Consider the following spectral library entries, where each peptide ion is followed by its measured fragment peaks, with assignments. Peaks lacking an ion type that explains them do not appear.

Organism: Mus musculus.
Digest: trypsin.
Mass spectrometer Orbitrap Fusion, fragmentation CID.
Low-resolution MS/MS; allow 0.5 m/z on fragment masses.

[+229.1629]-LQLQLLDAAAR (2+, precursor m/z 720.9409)
229.24, 4 y2-NH3; 315.42, 6 a1; 343.31, 13 b1; 388.29, 66 y4; 443.39, 3 a2; 471.39, 14 b2; 503.45, 7 y5; 584.49, 17 b3; 616.57, 10 y6; 617.73, 4 y6 isotope;
684.61, 7 a4; 712.35, 50 parent-H2O^2; 729.62, 10 y7; 825.73, 32 b5; 857.59, 16 y8; 858.42, 2 y8 isotope; 938.73, 12 b6; 970.73, 17 y9; 1036.80, 2 b7-NH3; 1053.75, 100 b7;
1081.68, 7 y10-NH3; 1098.66, 39 y10; 1124.86, 12 b8; 1195.77, 9 b9; 1266.82, 11 b10
Certainty: secure